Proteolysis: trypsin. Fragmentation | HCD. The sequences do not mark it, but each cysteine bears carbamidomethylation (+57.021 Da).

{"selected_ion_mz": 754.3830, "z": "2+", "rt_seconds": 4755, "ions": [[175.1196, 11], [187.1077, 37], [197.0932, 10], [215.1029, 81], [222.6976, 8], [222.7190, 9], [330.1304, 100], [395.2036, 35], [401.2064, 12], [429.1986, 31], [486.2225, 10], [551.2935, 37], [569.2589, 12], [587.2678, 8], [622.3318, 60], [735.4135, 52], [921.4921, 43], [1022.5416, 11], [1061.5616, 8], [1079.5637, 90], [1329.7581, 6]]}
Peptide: N[+0.9840]VDVGTWIAGVGYR [98%]
Share of listed intensity explained: 96%
Bonds covered: 10 of 13
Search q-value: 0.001
Residues the ladder does not order: N1-V2, G10-V11, G12-Y13
Explained peaks:
175.1196	y1
395.2036	y3
551.2935	y5
622.3318	y6
735.4135	y7
921.4921	y8
1022.5416	y9
1079.5637	y10
215.1029	b2
330.1304	b3
429.1986	b4
486.2225	b5
587.2678	b6
1061.5616	y10-H2O
197.0932	b2-H2O
569.2589	b6-H2O
187.1077	a2
401.2064	a4